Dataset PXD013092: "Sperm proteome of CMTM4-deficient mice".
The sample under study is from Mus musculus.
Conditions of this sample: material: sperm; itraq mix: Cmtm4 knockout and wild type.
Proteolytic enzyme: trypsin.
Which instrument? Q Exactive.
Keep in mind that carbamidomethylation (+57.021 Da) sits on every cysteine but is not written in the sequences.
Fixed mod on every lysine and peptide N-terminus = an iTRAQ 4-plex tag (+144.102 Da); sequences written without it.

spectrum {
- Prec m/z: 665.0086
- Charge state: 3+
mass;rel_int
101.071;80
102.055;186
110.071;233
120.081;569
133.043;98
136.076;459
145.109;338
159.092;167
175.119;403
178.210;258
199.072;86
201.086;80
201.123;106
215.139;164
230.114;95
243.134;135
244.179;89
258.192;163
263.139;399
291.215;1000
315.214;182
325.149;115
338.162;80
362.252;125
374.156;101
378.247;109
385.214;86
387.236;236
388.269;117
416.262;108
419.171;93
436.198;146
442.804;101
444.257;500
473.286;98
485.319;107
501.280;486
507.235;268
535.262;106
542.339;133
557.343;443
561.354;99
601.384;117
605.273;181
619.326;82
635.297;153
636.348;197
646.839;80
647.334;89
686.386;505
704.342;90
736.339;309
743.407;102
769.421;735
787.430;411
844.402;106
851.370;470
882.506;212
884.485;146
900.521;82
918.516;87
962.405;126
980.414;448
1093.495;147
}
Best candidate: VAELETLLEDTQATCR, 0.99
Modified residues: only the fixed ones; Calculated monoisotopic mass: 1991.9956 Da; Precursor mass error: +4.2 ppm; Matched intensity: 51%; Bond coverage: 14 of 15; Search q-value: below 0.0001; Taxon: Mus musculus; Order taken from the database: T14-C15
Peak assignments:
m/z 101.071: imm. Q
m/z 102.055: imm. E
m/z 133.043: imm. C(cam)
m/z 145.109: whole tag
m/z 175.119: y1
m/z 201.086: AE internal
m/z 215.139: TL internal
m/z 230.114: TQ internal
m/z 243.134: EL internal
m/z 244.179: b1
m/z 315.214: b2
m/z 416.262: a3
m/z 419.171: y3-NH3
m/z 436.198: y3
m/z 444.257: b3
m/z 507.235: y4
m/z 557.343: b4
m/z 635.297: y5
m/z 686.386: b5
m/z 736.339: y6
m/z 769.421: b6-H2O
m/z 787.430: b6
m/z 851.370: y7
m/z 882.506: b7-H2O
m/z 900.521: b7
m/z 962.405: y8-H2O
m/z 980.414: y8
m/z 1093.495: y9